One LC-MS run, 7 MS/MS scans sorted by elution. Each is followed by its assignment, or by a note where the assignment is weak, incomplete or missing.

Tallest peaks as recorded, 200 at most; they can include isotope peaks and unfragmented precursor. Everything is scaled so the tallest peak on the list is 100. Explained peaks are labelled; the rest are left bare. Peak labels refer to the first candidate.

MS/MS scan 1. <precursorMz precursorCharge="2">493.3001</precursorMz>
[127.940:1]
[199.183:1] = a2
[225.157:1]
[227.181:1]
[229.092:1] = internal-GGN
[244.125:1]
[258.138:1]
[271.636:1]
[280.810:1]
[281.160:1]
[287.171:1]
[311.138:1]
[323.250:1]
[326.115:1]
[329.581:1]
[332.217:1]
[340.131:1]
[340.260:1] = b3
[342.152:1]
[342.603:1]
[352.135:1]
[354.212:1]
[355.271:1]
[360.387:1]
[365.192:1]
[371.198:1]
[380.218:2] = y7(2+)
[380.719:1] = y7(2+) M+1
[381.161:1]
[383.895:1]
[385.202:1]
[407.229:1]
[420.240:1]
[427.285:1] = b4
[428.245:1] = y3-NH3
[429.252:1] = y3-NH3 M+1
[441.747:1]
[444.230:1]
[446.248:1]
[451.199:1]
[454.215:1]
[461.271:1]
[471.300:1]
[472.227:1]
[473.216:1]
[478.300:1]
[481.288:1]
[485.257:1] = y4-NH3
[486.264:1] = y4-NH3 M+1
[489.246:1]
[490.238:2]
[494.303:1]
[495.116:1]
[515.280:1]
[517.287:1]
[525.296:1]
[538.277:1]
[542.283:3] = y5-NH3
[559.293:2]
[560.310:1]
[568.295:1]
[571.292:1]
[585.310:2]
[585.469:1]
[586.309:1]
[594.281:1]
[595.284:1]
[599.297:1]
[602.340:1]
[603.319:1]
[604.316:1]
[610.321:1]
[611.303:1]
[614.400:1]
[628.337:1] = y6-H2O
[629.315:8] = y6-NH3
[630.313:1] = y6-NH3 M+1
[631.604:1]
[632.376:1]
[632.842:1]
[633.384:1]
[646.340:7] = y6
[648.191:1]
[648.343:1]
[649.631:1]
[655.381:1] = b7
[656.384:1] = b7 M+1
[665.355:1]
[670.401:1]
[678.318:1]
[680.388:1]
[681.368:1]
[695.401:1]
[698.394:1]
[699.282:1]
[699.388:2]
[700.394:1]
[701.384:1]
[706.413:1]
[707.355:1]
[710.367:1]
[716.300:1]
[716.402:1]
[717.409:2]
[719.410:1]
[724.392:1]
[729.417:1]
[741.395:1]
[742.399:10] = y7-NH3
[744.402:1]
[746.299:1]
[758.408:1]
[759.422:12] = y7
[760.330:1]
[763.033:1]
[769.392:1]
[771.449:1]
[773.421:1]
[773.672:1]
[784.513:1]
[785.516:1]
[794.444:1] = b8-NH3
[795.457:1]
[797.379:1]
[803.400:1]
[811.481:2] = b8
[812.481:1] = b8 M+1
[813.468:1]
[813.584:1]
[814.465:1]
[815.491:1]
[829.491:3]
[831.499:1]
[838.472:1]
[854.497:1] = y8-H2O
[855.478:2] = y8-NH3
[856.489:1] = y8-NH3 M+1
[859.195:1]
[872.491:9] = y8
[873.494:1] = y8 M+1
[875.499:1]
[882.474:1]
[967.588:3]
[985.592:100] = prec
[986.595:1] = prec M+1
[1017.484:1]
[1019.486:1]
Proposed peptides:
* IIISGGNRR - toss-up
* LIISGGNRR - toss-up

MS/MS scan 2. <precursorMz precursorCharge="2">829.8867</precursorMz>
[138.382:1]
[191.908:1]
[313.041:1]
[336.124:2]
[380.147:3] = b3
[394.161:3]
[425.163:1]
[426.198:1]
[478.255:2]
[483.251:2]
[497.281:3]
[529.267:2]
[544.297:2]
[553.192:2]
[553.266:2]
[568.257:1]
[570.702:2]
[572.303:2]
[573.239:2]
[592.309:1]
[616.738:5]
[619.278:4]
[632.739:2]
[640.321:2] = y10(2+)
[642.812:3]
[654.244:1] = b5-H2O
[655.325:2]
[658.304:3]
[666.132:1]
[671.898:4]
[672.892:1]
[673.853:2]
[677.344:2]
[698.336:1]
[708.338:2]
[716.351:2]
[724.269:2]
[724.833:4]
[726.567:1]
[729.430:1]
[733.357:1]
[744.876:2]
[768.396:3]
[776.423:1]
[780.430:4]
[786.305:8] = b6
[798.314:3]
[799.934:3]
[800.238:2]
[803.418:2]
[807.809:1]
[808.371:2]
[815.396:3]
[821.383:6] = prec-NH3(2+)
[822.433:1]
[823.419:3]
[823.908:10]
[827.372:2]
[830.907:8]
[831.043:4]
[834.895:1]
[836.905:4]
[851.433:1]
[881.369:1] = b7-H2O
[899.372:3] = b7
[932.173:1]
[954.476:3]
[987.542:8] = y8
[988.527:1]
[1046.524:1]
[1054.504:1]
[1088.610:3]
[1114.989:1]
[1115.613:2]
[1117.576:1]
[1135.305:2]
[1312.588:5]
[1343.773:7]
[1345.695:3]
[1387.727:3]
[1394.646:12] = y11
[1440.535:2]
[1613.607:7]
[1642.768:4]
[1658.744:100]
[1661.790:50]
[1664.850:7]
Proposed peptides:
* TYDYENINIDKDR - very likely
Mods: none
Molecular formula: C71H107N19O27
Explained intensity: 12%

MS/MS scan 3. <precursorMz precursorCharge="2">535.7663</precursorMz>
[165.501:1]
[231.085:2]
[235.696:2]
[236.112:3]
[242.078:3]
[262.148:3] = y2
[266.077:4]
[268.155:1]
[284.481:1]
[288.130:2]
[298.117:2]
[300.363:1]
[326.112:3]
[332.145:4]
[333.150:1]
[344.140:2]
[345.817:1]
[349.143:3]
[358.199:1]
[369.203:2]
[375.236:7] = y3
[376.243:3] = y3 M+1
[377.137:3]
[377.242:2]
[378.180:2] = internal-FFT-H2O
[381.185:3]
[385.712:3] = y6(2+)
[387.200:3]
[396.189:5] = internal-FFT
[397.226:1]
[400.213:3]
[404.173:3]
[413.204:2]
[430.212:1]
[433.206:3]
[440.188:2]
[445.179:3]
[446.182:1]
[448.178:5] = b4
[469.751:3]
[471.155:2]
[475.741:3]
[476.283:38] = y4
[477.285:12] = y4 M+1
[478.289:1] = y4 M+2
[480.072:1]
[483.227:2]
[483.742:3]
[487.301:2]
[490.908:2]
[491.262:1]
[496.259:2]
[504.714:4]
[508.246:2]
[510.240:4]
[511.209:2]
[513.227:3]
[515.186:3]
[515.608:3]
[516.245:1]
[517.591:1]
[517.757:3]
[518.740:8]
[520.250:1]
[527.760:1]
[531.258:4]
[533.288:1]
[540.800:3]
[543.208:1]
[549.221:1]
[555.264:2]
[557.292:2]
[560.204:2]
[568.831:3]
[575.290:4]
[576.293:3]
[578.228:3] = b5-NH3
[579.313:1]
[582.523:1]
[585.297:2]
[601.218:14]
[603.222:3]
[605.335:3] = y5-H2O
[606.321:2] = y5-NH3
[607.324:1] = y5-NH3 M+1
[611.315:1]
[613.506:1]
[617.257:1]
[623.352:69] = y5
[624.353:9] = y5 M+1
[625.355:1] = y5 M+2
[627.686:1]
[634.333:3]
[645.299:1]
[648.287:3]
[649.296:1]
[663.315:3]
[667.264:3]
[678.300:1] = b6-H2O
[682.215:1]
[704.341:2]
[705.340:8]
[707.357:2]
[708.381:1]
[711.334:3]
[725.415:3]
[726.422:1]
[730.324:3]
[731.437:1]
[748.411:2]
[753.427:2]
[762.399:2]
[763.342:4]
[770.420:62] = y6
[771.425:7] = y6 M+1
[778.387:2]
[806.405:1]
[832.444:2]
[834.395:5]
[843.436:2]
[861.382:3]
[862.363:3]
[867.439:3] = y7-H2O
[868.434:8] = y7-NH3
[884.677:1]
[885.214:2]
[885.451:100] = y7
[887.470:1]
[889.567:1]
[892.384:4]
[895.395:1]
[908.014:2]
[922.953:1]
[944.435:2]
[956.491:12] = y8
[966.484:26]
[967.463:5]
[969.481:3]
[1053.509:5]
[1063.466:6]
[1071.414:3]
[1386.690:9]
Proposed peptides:
* NADFFTLSR - near certain
Mods: none
Molecular formula: C48H71N13O15
Explained intensity: 54%

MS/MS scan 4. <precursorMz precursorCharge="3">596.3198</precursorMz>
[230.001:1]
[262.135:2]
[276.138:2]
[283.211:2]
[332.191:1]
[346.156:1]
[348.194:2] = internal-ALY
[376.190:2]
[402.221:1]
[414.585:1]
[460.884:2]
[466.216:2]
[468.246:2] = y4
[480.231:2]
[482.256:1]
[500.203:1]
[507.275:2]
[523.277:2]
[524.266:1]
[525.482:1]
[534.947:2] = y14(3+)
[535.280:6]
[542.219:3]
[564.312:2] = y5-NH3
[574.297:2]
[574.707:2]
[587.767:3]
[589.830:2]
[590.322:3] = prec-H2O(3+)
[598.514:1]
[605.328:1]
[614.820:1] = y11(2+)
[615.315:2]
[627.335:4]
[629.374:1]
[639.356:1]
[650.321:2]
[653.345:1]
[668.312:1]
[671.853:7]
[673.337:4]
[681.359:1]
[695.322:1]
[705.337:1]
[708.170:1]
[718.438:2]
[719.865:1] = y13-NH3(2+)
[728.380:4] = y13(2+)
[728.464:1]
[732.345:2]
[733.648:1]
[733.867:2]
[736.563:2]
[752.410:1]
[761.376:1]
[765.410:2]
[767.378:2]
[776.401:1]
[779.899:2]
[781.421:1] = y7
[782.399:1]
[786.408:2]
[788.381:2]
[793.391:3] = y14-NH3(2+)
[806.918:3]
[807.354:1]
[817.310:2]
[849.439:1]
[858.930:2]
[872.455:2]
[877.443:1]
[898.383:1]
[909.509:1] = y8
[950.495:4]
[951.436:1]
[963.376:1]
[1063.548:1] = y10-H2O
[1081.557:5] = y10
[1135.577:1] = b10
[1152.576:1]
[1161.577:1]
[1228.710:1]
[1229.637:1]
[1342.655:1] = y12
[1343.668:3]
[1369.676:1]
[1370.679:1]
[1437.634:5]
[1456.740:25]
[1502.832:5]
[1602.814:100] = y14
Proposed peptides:
* AIFLNFGDKEALYASK - very likely
Mods: none
Molecular formula: C84H127N19O24
Explained intensity: 45%

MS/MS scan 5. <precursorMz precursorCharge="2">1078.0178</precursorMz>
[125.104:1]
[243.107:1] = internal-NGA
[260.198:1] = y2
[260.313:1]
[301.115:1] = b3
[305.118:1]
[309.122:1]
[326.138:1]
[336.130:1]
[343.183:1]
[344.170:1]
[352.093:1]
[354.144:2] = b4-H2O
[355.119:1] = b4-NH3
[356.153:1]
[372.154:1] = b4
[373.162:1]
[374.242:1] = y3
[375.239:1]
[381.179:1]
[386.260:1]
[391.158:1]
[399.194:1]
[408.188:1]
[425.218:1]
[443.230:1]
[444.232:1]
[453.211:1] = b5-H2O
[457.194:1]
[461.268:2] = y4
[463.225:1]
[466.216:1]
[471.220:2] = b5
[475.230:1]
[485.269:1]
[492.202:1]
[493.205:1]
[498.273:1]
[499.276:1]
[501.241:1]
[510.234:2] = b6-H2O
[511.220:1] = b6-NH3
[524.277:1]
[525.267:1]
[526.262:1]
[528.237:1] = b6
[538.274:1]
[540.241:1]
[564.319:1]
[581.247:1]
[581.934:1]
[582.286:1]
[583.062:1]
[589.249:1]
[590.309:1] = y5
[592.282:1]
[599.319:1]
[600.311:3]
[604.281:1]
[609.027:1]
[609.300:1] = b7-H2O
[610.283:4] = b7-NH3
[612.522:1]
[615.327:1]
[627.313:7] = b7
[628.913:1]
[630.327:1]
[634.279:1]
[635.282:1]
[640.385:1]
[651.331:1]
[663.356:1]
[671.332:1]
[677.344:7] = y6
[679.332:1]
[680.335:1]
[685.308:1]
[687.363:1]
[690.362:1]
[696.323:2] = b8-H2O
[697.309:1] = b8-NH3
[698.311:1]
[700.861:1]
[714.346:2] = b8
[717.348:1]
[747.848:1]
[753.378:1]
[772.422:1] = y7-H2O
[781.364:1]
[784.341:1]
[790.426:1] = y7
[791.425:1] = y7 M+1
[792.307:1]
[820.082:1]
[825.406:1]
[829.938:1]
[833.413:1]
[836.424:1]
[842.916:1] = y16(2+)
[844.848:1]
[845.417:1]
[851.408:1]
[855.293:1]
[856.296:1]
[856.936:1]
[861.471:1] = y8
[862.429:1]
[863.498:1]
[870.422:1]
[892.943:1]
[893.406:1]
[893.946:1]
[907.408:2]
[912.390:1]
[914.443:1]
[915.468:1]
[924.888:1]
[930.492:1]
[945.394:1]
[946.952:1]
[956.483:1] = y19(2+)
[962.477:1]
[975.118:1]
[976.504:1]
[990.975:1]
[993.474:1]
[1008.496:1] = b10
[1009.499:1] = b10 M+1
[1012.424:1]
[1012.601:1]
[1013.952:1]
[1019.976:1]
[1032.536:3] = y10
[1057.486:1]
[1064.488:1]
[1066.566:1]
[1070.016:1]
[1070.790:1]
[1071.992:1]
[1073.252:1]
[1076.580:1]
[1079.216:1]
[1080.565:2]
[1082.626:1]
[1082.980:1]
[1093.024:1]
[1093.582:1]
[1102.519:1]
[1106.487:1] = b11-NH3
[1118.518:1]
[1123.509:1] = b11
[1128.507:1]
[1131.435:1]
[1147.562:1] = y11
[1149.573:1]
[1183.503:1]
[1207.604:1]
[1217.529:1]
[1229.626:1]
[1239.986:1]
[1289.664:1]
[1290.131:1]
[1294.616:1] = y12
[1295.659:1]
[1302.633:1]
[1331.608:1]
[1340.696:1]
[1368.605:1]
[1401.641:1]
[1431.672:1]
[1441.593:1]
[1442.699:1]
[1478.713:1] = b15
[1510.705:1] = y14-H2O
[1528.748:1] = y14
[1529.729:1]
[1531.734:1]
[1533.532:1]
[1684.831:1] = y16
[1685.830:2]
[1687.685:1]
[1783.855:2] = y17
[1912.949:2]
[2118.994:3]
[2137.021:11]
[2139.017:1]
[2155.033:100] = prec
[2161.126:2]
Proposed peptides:
* ENGAVGVSFFDGNALSESNLK - very likely
Mods: none
Molecular formula: C93H143N25O34
Explained intensity: 65%

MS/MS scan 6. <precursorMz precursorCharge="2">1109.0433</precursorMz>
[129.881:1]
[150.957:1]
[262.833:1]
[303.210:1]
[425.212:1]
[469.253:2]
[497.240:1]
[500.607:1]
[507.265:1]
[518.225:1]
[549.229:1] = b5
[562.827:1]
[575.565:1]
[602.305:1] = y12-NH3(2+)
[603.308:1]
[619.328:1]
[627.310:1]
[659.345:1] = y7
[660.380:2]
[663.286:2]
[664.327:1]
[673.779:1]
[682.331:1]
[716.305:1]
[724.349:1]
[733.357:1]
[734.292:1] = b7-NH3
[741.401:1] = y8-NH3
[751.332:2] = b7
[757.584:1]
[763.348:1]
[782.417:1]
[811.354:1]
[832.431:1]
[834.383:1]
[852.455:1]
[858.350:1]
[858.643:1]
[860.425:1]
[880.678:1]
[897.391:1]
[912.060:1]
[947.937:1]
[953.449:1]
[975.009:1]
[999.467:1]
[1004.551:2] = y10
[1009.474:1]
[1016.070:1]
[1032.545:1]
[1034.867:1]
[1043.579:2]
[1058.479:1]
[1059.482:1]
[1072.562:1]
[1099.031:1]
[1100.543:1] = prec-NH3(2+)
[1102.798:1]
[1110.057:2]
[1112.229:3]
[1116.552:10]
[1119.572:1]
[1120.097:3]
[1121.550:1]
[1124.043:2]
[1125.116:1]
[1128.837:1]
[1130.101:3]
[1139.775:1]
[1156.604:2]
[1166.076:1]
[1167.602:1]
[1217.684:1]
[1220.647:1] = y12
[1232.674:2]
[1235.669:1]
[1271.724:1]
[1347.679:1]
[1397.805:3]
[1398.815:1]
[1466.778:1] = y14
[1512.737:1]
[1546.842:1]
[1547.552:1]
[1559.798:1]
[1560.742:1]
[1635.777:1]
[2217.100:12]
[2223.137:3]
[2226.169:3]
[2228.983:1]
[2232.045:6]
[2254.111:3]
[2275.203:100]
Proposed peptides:
* FSEANTTVFDTFVVGANNGVK - toss-up

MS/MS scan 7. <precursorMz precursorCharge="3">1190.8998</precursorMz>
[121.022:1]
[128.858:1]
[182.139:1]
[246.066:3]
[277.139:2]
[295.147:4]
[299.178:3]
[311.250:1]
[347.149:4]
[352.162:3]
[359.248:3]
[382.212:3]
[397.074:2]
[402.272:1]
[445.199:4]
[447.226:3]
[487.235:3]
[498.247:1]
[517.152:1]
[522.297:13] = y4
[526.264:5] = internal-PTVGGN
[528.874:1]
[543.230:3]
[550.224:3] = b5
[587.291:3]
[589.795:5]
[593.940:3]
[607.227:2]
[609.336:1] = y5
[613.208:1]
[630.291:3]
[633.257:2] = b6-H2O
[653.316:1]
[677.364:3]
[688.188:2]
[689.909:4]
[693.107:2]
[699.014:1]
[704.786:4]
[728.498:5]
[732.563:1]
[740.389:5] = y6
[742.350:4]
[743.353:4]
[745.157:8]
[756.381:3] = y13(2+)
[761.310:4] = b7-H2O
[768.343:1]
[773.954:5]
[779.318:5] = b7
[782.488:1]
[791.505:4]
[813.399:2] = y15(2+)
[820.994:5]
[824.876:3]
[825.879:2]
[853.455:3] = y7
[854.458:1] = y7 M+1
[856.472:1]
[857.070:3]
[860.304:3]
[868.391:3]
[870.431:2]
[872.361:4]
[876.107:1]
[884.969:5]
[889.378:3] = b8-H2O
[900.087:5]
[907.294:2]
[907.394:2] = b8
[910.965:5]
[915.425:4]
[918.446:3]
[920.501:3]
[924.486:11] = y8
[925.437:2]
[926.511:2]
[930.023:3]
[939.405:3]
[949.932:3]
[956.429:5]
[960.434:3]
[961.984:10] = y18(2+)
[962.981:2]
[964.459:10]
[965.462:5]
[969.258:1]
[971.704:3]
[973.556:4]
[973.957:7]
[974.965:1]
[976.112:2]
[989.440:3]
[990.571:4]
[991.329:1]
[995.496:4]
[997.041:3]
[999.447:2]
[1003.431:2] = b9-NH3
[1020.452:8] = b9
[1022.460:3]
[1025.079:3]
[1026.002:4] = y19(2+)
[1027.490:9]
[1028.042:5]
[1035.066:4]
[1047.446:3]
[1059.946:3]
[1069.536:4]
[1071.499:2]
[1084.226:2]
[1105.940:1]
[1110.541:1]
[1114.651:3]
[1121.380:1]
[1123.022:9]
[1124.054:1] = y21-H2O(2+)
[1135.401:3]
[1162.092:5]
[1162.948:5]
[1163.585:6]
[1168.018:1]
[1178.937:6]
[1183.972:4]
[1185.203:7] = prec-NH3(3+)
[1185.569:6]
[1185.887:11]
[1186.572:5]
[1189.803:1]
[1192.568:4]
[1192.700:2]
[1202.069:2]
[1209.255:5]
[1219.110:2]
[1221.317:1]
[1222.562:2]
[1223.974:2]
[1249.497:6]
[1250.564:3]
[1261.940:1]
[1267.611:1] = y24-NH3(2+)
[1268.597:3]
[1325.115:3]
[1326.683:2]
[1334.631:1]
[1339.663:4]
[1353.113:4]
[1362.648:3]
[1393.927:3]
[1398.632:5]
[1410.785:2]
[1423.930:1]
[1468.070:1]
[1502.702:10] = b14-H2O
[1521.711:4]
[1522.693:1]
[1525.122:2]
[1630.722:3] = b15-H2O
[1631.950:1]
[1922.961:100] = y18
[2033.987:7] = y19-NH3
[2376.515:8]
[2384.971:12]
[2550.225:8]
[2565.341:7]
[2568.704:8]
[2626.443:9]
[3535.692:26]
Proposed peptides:
* FASDETQQIDNGTLQPTVGGNASEWAIMSYLAR - very likely
Mods: none
Molecular formula: C154H236N42O54S
Explained intensity: 31%

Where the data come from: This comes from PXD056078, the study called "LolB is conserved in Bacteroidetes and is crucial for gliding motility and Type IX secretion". Sample from Flavobacterium johnsoniae. Outer membrane fractions of Flavobacterium johnsoniae wild type and lolA1 or lolB1 deletion strains grown in rich CYE medium were compared by label-free proteomics. The aim was to see which outer membrane proteins and lipoproteins, especially gliding and Type IX secretion components, depend on LolA1 and LolB1. Proteins were proteolysed with trypsin. Instrument for these spectra: timsTOF Pro.